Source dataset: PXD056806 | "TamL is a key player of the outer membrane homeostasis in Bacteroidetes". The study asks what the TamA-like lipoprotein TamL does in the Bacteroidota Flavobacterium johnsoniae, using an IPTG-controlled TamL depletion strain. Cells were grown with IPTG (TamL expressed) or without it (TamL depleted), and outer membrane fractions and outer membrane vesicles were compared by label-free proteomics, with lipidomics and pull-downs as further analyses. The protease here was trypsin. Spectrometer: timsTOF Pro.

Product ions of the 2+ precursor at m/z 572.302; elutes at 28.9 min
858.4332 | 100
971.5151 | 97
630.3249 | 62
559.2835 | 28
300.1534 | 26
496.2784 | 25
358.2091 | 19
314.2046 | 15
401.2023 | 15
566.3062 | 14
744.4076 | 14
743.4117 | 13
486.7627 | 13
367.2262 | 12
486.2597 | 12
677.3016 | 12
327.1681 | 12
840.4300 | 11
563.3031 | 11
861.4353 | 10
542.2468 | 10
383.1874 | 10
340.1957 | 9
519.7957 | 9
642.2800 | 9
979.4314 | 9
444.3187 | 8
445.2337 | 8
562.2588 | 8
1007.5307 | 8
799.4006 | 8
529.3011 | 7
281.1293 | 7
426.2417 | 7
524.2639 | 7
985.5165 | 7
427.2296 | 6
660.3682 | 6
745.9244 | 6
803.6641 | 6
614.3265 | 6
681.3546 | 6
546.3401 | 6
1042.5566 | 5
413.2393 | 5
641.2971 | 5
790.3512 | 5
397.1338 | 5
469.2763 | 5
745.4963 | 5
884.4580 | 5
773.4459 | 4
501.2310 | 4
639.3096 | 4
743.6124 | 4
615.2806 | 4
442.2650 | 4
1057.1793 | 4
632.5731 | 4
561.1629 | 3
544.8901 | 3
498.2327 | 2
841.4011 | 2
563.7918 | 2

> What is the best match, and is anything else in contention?
TALDLANSPNK - firm, 99%

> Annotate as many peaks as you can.
300.15 is internal-ALD, 340.20 is y3-H2O, 358.21 is y3, 383.19 is b4-H2O, 401.20 is b4, 413.24 is internal-ALDL, 427.23 is y4-H2O, 445.23 is y4, 486.26 is y9²⁺, 486.76 is y9²⁺ iso1, 496.28 is b5-H2O, 542.25 is y5-NH3, 559.28 is y5, 563.30 is precursor-H2O²⁺, 563.79 is precursor-NH3²⁺, 630.32 is y6, 681.35 is b7-H2O, 743.41 is y7, 840.43 is y8-H2O, 841.40 is y8-NH3, 858.43 is y8, 971.52 is y9, 1042.56 is y10

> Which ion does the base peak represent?
Peak at m/z 858.4332, assigned y8: the last 8 residues (DLANSPNK), charge 1+.

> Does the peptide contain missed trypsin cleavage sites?
No.

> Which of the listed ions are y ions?
y3, y4, y5, y6, y7, y8, y9 and y10.